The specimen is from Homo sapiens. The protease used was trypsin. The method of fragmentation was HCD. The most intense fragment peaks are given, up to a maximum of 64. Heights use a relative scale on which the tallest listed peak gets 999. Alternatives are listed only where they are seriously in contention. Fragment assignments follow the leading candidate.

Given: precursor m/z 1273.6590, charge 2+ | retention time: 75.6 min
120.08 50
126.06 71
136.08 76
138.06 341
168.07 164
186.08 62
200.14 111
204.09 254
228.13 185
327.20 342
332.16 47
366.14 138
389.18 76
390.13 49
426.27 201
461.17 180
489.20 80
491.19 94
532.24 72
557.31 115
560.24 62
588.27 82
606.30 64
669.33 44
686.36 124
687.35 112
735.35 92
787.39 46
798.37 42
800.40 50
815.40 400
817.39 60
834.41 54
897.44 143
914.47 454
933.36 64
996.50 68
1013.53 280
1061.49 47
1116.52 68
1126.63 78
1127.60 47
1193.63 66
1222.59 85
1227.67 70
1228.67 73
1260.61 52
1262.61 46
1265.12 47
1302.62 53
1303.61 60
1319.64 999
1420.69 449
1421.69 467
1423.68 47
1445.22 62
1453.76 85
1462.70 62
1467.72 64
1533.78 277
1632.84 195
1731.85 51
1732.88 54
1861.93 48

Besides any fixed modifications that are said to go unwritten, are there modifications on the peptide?
Yes, the peptide bears carbamidomethylation on C19.

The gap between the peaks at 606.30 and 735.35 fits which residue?
Difference 129.05, in line with glutamate (E) (residue mass 129.04).

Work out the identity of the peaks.
136.08 [Imm-Y] | 200.14 [a(2)] | 228.13 [b(2)] | 327.20 [b(3)] | 389.18 [int. PYQ] | 390.13 [int. MEE] | 426.27 [b(4)] | 489.20 [int. VMEE] | 557.31 [b(5)] | 606.30 [y(5)] | 669.33 [b(6)-NH3] | 686.36 [b(6)] | 735.35 [y(6)] | 798.37 [b(7)-NH3] | 815.40 [b(7)] | 817.39 [y(7)-NH3] | 834.41 [y(7)] | 897.44 [b(8)-NH3] | 914.47 [b(8)] | 996.50 [b(9)-NH3] | 1013.53 [b(9)] | 1126.63 [b(10)] | 1222.59 [y(10)] | 1227.67 [b(11)] | 1228.67 [b(11) isotope] | 1302.62 [y(11)-NH3] | 1319.64 [y(11)] | 1420.69 [y(12)] | 1421.69 [y(12) isotope] | 1533.78 [y(13)] | 1632.84 [y(14)]

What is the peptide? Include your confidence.
NIVVMEEVVITPPYQVENC[Carbamidomethyl]KGK
Probability correct: 99%
Close rivals: none close

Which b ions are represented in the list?
b2, b3, b4, b5, b6, b7, b8, b9, b10 and b11.